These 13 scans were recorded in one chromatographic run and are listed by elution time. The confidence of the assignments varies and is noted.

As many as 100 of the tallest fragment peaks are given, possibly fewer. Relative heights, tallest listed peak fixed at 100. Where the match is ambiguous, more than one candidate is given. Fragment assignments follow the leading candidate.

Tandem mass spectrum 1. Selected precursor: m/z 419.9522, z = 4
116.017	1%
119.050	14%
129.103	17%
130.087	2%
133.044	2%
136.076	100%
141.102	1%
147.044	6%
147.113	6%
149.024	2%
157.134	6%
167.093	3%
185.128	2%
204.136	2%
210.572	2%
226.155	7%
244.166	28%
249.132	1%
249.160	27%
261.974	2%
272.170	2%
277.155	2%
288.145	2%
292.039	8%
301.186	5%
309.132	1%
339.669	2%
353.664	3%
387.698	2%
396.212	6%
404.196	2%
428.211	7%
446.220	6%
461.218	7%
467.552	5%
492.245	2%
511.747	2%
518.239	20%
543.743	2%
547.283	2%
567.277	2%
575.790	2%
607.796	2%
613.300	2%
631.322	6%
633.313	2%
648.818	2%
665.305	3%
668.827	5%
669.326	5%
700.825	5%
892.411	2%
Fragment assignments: {"129.103": "y1-H2O", "130.087": "y1-NH3", "133.044": "imm. C(cam)", "136.076": "imm. Y", "147.113": "y1", "157.134": "int IA-CO", "185.128": "int IA", "226.155": "y2-H2O", "244.166": "y2", "249.160": "a2", "277.155": "b2", "309.132": "int H[+57.0215]N", "404.196": "y3", "461.218": "y4", "467.552": "y12+++", "511.747": "y9-CH4SO++", "518.239": "y5", "543.743": "y9++", "575.790": "y10-CH4SO++", "607.796": "y10++", "631.322": "y6", "665.305": "y11++", "668.827": "y12-CH4SO++", "669.326": "y12-CH4SO++ 13C", "700.825": "y12++"}
Hits: {"YIADKH[+57.0215]NM[+15.9949]LGGC[+57.0215]PK": "likely", "YIADK[+57.0215]HNM[+15.9949]LGGC[+57.0215]PK": "unlikely"}
Localization is not certain.

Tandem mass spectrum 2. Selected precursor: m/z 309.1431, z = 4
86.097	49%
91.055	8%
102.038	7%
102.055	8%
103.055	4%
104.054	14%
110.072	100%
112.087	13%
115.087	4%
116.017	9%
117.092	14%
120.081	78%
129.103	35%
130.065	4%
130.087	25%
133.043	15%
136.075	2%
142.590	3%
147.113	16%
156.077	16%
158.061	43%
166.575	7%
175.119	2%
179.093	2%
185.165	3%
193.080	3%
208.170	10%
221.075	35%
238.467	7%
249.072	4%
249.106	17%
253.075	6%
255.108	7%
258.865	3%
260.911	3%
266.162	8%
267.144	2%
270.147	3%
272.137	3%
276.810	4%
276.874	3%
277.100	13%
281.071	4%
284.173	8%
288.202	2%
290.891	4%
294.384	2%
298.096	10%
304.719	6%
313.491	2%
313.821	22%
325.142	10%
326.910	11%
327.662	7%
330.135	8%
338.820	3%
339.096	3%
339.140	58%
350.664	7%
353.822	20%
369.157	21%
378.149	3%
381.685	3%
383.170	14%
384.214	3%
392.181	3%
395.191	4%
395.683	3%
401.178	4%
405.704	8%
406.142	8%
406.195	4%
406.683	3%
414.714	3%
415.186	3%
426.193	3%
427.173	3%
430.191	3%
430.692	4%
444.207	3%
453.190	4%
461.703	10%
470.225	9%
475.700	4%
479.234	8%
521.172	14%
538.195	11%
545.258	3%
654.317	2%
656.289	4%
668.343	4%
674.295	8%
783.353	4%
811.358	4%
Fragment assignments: {"86.097": "imm. L/I", "102.055": "imm. E", "104.054": "imm. M", "110.072": "imm. H", "112.087": "imm. R-NH3", "120.081": "imm. F", "129.103": "y1-H2O", "130.087": "y1-NH3", "133.043": "imm. C(cam)", "142.590": "y2++", "147.113": "y1", "238.467": "y5+++", "266.162": "y2-H2O", "267.144": "y2-NH3", "277.100": "b2-H2O", "284.173": "y2", "298.096": "int C[+57.0215]H", "313.821": "y7+++", "330.135": "b5-H2O++", "339.140": "b5++", "383.170": "int ED[-18.0106]R", "395.683": "b6++", "405.704": "y6++", "406.142": "b3-H2O", "426.193": "y3-H2O", "427.173": "y3-NH3", "444.207": "y3", "470.225": "y7++", "475.700": "b7++", "521.172": "b4"}
Hits: {"M[+15.9949]FED[-18.0106]RLC[+57.0215]HK": "likely", "M[+15.9949]FE[-18.0106]DRLC[+57.0215]HK": "unlikely"}
Localization is not certain.

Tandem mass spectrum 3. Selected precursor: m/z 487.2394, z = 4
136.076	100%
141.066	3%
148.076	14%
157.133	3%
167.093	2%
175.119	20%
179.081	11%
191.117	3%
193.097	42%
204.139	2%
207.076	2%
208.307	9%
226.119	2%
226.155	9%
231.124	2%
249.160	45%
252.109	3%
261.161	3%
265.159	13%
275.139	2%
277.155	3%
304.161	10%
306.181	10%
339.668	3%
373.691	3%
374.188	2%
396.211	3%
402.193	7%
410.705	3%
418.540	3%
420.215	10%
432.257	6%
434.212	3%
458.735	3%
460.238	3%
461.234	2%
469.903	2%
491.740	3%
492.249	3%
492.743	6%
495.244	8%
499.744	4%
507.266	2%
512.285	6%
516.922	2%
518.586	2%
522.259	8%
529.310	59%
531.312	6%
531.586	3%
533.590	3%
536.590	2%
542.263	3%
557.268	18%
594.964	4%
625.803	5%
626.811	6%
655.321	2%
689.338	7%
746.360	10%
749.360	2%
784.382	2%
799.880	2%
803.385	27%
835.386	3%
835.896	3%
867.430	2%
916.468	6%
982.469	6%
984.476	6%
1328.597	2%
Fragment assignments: {"136.076": "imm. Y", "175.119": "y1", "226.155": "int PK", "249.160": "a2", "252.109": "int HN", "265.159": "y4++", "277.155": "b2", "304.161": "y2", "402.193": "y7++", "432.257": "y3", "458.735": "y8++", "495.244": "y12+++", "512.285": "y4-NH3", "529.310": "y4", "533.590": "y13+++", "557.268": "y14+++", "594.964": "y15+++", "689.338": "y5", "746.360": "y6", "799.880": "y13++", "803.385": "y7", "916.468": "y8"}
Hits: {"YIADK[+57.0215]HNMLGGC[+57.0215]PKER": "unlikely", "YIADKH[+57.0215]NMLGGC[+57.0215]PKER": "unlikely", "YIAD[+57.0215]KHNMLGGC[+57.0215]PKER": "unlikely", "YIADKHNM[+57.0215]LGGC[+57.0215]PKER": "unlikely"}
Localization is not certain.

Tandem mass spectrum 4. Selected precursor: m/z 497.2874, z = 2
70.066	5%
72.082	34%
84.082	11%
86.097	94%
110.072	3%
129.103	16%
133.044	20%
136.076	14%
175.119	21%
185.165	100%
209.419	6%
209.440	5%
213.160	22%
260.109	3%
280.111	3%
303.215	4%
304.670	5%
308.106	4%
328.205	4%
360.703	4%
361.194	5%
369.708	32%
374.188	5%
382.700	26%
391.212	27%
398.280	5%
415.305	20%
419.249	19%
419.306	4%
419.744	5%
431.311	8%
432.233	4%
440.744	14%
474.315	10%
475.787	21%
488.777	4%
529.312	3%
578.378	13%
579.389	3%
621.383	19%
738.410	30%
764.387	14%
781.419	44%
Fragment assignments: {"72.082": "imm. V", "84.082": "imm. K-NH3", "86.097": "imm. L/I", "133.044": "imm. C(cam)", "175.119": "y1", "185.165": "a2", "213.160": "b2", "260.109": "int VC[+57.0215]", "280.111": "int C[+57.0215]F-CO", "303.215": "y2", "308.106": "int C[+57.0215]F", "382.700": "y5-NH3++", "391.212": "y5++", "432.233": "y6-NH3++", "440.744": "y6++", "474.315": "y3", "488.777": "p-NH3++", "621.383": "y4", "764.387": "y5-NH3", "781.419": "y5"}
Hits: {"LVC[+57.0215]FK[+43.0058]KR": "probable"}

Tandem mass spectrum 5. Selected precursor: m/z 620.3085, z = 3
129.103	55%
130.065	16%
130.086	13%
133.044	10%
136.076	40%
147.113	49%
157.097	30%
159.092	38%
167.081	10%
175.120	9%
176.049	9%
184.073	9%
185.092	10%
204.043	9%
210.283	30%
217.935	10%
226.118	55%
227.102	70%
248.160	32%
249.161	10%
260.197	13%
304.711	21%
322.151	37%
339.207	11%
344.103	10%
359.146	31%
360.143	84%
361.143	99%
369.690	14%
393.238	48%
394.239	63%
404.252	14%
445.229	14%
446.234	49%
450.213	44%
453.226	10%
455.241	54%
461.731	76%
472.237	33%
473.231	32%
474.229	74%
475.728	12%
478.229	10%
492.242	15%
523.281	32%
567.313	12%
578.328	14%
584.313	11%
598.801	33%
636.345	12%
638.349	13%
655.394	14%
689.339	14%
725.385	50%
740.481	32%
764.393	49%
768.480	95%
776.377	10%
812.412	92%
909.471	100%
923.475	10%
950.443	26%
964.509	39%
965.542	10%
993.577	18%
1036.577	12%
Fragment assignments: {"129.103": "y1-H2O", "130.086": "y1-NH3", "136.076": "imm. Y", "147.113": "y1", "157.097": "a2", "159.092": "imm. W", "167.081": "b2-H2O", "185.092": "b2", "248.160": "y2", "322.151": "b3", "404.252": "y4", "446.234": "y9-H2O++", "450.213": "b4", "455.241": "y9++", "475.728": "b8++", "567.313": "y5", "638.349": "y6", "689.339": "b6-H2O", "725.385": "y7", "812.412": "y8", "909.471": "y9", "950.443": "b8"}
Hits: {"[+27.9949]-GVHQKEGWPSSAYGVTK": "likely"}

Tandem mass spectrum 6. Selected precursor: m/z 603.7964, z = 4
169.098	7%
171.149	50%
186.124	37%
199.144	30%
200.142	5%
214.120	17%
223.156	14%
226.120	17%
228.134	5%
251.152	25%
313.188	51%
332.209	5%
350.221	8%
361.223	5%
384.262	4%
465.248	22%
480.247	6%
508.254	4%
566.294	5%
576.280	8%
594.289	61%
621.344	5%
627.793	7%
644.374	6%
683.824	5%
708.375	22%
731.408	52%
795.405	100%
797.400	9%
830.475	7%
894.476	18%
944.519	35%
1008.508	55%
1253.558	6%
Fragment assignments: {"223.156": "a2", "251.152": "b2", "332.209": "b3-H2O", "350.221": "b3", "465.248": "b4", "480.247": "y3", "566.294": "a5", "576.280": "b5-H2O", "594.289": "b5", "683.824": "y10++", "708.375": "b12++", "797.400": "y12++", "1253.558": "y9"}
Hits: {"HLVDEPQNLIKQNC[+57.0215]DQFE[+57.0215]K": "possible", "HLVDEPQNLIKQNC[+57.0215]DQFEK[+57.0215]": "unlikely", "HLVDEPQNLIKQNC[+57.0215]D[+57.0215]QFEK": "unlikely", "HLVDEPQNLIK[+57.0215]QNC[+57.0215]DQFEK": "unlikely"}
Localization is not certain.

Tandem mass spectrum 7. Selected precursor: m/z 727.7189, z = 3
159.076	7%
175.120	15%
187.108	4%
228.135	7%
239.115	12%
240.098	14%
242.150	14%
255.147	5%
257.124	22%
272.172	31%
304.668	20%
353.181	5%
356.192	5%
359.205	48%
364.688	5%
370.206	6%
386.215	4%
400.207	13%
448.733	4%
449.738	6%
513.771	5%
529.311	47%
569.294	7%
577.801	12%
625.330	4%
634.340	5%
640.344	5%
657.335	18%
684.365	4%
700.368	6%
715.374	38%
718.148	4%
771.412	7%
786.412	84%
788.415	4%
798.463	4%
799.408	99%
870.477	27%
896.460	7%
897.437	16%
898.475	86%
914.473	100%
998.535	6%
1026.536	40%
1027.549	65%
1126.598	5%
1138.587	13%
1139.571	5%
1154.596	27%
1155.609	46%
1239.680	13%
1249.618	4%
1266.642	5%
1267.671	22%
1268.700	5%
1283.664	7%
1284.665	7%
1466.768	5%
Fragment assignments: {"175.120": "y1", "187.108": "a2", "228.135": "y4-NH3++", "242.150": "int QL", "255.147": "y2-NH3", "257.124": "int QQ", "272.172": "y2", "356.192": "int VQQ", "359.205": "y3", "364.688": "b7++", "400.207": "b8++", "448.733": "y8-H2O++", "449.738": "b9++", "513.771": "b10++", "529.311": "y5", "577.801": "b11++", "625.330": "b12-H2O++", "634.340": "b12++", "657.335": "b6", "715.374": "y6", "771.412": "a8", "786.412": "y7", "799.408": "b8", "870.477": "a9", "896.460": "y8-H2O", "897.437": "y8-NH3", "898.475": "b9", "914.473": "y8", "998.535": "a10", "1026.536": "b10", "1027.549": "y9", "1126.598": "a11", "1138.587": "y10-NH3", "1154.596": "b11", "1155.609": "y10", "1239.680": "a12", "1266.642": "y11-NH3", "1267.671": "b12", "1283.664": "y11", "1284.665": "y11 13C", "1466.768": "b14"}
Hits: {"DVTRGQAAVQQLQAE[+57.0215]GLSPR": "likely"}

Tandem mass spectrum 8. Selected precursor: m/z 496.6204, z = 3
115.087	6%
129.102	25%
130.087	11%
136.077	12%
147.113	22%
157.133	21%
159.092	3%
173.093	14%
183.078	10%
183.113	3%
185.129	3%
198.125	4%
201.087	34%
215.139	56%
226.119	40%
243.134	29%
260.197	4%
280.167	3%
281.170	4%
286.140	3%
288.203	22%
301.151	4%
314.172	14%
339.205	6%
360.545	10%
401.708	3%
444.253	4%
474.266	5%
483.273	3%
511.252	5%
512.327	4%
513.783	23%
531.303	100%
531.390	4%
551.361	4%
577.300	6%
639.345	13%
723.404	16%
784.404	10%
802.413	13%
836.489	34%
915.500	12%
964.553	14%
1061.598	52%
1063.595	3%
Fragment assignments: {"129.102": "y1-H2O", "130.087": "y1-NH3", "136.077": "imm. Y", "147.113": "y1", "157.133": "int AI-CO", "173.093": "int EA-CO", "183.078": "int EA-H2O", "185.129": "int AI", "198.125": "int PQ-CO", "201.087": "int EA", "215.139": "a2", "226.119": "int PQ", "243.134": "b2", "260.197": "y2", "286.140": "int ID[+57.0215]", "301.151": "int D[+57.0215]K", "314.172": "b3", "339.205": "int IPQ", "474.266": "y7-NH3++", "511.252": "int PQID[+57.0215]", "531.303": "y8++", "551.361": "y4", "577.300": "int ID[+57.0215]KY", "639.345": "int PQID[+57.0215]K", "723.404": "y5", "802.413": "int PQID[+57.0215]KY", "836.489": "y6", "964.553": "y7", "1061.598": "y8"}
Hits: {"IEAIPQID[+57.0215]KYLK": "likely", "IEAIPQIDK[+57.0215]YLK": "unlikely"}
Localization is not certain.

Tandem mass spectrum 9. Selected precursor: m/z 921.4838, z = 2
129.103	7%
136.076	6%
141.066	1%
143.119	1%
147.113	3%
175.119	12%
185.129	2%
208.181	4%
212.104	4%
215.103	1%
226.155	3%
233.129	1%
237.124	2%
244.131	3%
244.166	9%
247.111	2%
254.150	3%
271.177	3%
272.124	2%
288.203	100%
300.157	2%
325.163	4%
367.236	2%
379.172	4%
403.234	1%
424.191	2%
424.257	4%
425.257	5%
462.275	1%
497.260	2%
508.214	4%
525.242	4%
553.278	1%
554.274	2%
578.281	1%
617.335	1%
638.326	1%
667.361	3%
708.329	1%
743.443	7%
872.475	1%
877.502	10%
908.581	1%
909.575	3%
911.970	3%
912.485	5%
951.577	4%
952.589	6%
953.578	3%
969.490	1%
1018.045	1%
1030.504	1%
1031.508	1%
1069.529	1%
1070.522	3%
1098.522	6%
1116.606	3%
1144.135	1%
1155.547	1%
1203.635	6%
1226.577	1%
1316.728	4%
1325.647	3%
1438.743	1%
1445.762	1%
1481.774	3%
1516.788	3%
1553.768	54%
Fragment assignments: -
Hits: no confident match

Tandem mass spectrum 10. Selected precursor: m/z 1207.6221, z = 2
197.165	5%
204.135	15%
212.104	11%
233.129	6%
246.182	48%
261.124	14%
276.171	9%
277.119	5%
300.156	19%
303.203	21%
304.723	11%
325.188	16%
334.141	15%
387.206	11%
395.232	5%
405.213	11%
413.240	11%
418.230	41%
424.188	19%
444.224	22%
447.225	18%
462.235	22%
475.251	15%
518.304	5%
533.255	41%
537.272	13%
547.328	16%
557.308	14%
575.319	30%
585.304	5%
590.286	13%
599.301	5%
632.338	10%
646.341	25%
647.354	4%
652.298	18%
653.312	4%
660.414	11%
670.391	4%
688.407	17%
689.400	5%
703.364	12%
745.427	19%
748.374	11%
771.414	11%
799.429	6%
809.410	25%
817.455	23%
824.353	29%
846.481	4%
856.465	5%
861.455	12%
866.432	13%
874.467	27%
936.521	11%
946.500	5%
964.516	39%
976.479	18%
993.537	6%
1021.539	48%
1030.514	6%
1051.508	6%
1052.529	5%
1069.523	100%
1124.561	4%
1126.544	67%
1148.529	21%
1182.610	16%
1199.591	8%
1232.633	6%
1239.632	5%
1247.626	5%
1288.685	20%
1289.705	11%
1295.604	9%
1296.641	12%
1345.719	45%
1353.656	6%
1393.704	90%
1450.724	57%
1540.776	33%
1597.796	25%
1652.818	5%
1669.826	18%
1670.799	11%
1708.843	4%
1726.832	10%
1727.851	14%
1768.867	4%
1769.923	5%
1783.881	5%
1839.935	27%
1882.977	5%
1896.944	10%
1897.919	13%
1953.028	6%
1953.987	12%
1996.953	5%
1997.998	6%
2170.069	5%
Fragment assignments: {"212.104": "int PN", "233.129": "int PY-CO", "246.182": "y2", "261.124": "int PY", "276.171": "b2", "277.119": "int FE", "300.156": "int LE[+57.0215]", "325.188": "int PNL", "334.141": "int E[+57.0215]F", "387.206": "b3-H2O", "405.213": "b3", "413.240": "int ELGL", "418.230": "y4", "424.188": "int PYY", "447.225": "int LE[+57.0215]F", "518.304": "b4", "533.255": "y5", "537.272": "int LPYY", "547.328": "a5", "557.308": "b5-H2O", "575.319": "b5", "585.304": "int PNLPY", "646.341": "y6", "652.298": "int PYYID", "660.414": "a6", "670.391": "b6-H2O", "688.407": "b6", "748.374": "int PNLPYY", "809.410": "y7", "856.465": "b7-H2O", "874.467": "b7", "993.537": "a8", "1021.539": "b8", "1051.508": "y9-H2O", "1069.523": "y9", "1182.610": "y10", "1232.633": "b10", "1296.641": "y11", "1345.719": "b11", "1393.704": "y12", "1540.776": "y13", "1708.843": "y14-H2O", "1726.832": "y14", "1839.935": "y15", "1896.944": "y16"}
Hits: {"KFELGLE[+57.0215]FPNLPYYIDGDVK": "unlikely", "KFE[+57.0215]LGLEFPNLPYYIDGDVK": "unlikely", "[+57.0215]-KFELGLEFPNLPYYIDGDVK": "unlikely"}
Localization is not certain.

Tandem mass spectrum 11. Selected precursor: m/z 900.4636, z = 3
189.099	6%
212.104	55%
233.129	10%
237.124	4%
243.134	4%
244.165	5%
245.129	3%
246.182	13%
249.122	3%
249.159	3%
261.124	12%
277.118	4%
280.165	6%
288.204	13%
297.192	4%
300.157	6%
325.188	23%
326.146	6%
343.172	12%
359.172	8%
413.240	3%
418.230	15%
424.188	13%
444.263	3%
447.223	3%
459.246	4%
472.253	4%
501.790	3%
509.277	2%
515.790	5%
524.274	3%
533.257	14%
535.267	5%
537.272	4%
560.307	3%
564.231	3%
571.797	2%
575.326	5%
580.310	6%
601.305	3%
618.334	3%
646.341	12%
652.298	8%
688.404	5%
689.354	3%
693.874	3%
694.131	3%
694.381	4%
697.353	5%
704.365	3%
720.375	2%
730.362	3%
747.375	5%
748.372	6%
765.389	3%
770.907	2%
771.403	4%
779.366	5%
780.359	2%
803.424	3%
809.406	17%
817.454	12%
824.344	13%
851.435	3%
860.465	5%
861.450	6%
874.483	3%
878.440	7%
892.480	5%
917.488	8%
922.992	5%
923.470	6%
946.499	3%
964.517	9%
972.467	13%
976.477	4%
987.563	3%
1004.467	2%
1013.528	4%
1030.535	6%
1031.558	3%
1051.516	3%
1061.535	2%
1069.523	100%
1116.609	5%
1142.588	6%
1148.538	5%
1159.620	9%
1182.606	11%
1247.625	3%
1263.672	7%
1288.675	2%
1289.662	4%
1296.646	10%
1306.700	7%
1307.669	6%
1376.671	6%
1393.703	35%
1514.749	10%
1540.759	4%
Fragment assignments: {"212.104": "int PN", "233.129": "int PY-CO", "243.134": "int EL", "245.129": "int FP", "246.182": "y2", "249.122": "int FE-CO", "261.124": "int PY", "277.118": "int FE", "300.157": "int ELG", "325.188": "int PNL", "359.172": "int FPN", "413.240": "int ELGL", "418.230": "y4", "424.188": "int PYY", "447.223": "int FELG", "459.246": "b7++", "472.253": "int FPNL", "515.790": "b8++", "533.257": "y5", "535.267": "y9++", "537.272": "int LPYY", "571.797": "b9-NH3++", "580.310": "b9++", "601.305": "b4-NH3", "618.334": "b4", "646.341": "y6", "652.298": "int PYYID", "697.353": "y12++", "747.375": "b5", "748.372": "int PNLPYY", "809.406": "y7", "860.465": "b6", "917.488": "b7", "972.467": "y8", "1013.528": "b8-NH3", "1051.516": "y9-H2O", "1069.523": "y9", "1142.588": "b9-NH3", "1159.620": "b9", "1182.606": "y10", "1288.675": "b10-H2O", "1289.662": "b10-NH3", "1296.646": "y11", "1376.671": "y12-NH3", "1393.703": "y12", "1540.759": "y13"}
Hits: {"NK[+100.0160]KFELGLEFPNLPYYIDGDVK": "possible", "NKK[+100.0160]FELGLEFPNLPYYIDGDVK": "unlikely"}
Localization is not certain.

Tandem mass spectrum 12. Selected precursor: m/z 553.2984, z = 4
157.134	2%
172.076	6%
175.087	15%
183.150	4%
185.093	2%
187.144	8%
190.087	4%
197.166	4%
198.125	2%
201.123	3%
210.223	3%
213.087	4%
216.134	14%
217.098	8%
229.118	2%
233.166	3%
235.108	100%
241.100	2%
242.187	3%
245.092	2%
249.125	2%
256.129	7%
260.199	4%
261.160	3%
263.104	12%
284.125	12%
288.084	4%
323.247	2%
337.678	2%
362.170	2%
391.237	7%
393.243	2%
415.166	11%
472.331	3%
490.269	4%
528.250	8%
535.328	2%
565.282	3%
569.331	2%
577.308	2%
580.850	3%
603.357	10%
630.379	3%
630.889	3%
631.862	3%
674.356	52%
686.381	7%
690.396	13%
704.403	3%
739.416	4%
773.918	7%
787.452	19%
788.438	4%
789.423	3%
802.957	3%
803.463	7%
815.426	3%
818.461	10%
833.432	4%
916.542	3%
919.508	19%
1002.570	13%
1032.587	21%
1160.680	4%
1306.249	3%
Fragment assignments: {"198.125": "int SK-H2O", "201.123": "int LS", "216.134": "int SK", "233.166": "int FL-CO", "235.108": "a2", "242.187": "y2-H2O", "245.092": "b2-H2O", "256.129": "int PE[+57.0215]-CO", "260.199": "y2", "261.160": "int FL", "263.104": "b2", "284.125": "int PE[+57.0215]", "337.678": "y5++", "362.170": "int VDF", "391.237": "y3", "415.166": "int PE[+57.0215]M", "490.269": "int KVDF", "528.250": "int LPE[+57.0215]M", "577.308": "y4", "631.862": "y10++", "674.356": "y5", "787.452": "y6", "802.957": "y13++", "815.426": "b7-H2O", "833.432": "b7", "1002.570": "y8"}
Hits: {"DFETLKVDFLSKLPE[+57.0215]MLK": "likely"}

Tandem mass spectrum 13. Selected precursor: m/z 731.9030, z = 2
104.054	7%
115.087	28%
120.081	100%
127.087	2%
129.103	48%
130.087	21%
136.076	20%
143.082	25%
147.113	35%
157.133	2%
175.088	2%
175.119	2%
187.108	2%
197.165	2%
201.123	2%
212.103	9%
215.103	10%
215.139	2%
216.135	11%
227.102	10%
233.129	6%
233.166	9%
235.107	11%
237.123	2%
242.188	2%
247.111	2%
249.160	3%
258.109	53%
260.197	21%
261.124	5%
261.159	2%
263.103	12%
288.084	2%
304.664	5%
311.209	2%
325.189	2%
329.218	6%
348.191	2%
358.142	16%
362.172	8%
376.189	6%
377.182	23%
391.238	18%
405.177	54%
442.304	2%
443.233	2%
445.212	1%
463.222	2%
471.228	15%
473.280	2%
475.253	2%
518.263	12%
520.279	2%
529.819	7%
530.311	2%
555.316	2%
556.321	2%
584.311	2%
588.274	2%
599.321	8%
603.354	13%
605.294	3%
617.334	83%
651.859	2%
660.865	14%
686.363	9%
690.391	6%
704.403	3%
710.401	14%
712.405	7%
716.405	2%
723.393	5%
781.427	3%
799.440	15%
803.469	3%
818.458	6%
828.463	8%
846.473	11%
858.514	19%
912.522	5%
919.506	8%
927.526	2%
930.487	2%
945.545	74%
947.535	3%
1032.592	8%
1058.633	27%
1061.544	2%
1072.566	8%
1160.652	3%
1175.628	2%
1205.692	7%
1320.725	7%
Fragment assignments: {"104.054": "imm. M", "115.087": "a1", "120.081": "imm. F", "129.103": "y1-H2O", "130.087": "y1-NH3", "143.082": "b1", "147.113": "y1", "201.123": "int LS", "216.135": "int SK", "227.102": "int PE", "233.166": "int FL-CO", "235.107": "int DF-CO", "242.188": "y2-H2O", "258.109": "b2", "260.197": "y2", "261.159": "int FL", "263.103": "int DF", "311.209": "int LSK-H2O", "329.218": "int LSK", "348.191": "int FLS", "358.142": "int PEM", "376.189": "int DFL", "377.182": "a3", "391.238": "y3", "405.177": "b3", "442.304": "int LSKL", "463.222": "int DFLS", "471.228": "int LPEM", "473.280": "y8++", "518.263": "b4", "520.279": "y4", "529.819": "y9++", "599.321": "y5-H2O", "603.354": "y10++", "605.294": "b5", "617.334": "y5", "651.859": "y11-H2O++", "660.865": "y11++", "712.405": "y6-H2O", "723.393": "p-NH3++", "828.463": "b7-H2O", "846.473": "b7", "858.514": "y7", "927.526": "y8-H2O", "945.545": "y8", "1058.633": "y9", "1072.566": "b9", "1205.692": "y10", "1320.725": "y11"}
Hits: {"[+43.0058]-VDFLSKLPEMLK": "probable"}

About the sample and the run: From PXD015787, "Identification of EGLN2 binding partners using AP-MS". Species sampled: Homo sapiens. Experimental condition: material: cell lysate GST pull-down; extract: GST affinity purification, tryptic peptides. Digested with trypsin. MS instrument: Q Exactive | fragmentation: HCD.